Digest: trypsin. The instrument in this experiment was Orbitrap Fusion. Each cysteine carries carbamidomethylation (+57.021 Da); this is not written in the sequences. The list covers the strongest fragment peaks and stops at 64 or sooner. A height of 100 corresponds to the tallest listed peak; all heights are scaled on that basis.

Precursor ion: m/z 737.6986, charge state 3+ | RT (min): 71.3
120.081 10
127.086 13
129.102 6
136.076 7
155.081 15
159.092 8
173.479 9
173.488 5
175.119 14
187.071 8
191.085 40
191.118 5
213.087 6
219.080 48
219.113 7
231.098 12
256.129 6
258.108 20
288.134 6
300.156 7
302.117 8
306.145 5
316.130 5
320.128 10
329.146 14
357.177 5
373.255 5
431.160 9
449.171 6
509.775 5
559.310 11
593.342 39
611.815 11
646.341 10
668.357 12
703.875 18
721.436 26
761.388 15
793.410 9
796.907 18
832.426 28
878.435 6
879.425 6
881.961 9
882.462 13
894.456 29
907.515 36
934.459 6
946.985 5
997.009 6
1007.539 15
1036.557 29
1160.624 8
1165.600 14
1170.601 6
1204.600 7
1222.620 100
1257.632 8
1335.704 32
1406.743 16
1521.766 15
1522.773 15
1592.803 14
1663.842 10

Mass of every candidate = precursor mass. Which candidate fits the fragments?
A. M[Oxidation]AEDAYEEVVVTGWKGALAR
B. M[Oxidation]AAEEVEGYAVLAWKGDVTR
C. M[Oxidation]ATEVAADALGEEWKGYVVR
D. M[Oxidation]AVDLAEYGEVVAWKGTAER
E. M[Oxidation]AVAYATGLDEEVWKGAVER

Answer: C
b and y ions matched: 3 for A, 3 for B, 24 for C, 3 for D and 4 for E.

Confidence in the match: 99%
Peak annotations:
136.08 → Y immonium
155.08 → b2-CH4SO
159.09 → W immonium
175.12 → y1
187.07 → internal AD
191.09 → a2
213.09 → internal TE-H2O
219.08 → b2
231.10 → internal TE
256.13 → b3-CH4SO
258.11 → internal AAD
288.13 → internal EW-CO
300.16 → internal EVA
302.12 → b3-H2O
316.13 → internal EW
320.13 → b3
329.15 → internal AADA
357.18 → internal VAAD
373.26 → y3
431.16 → b4-H2O
449.17 → b4
509.78 → y8-H2O(2+)
593.34 → y5
611.82 → y10(2+)
668.36 → y11(2+)
703.88 → y12(2+)
721.44 → y6
761.39 → y13(2+)
796.91 → y14(2+)
832.43 → y15(2+)
881.96 → y16(2+)
882.46 → y16(2+) isotope
907.52 → y7
997.01 → y18(2+)
1036.56 → y8
1165.60 → y9
1222.62 → y10
1335.70 → y11
1406.74 → y12
1521.77 → y13
1522.77 → y13 isotope
1592.80 → y14
1663.84 → y15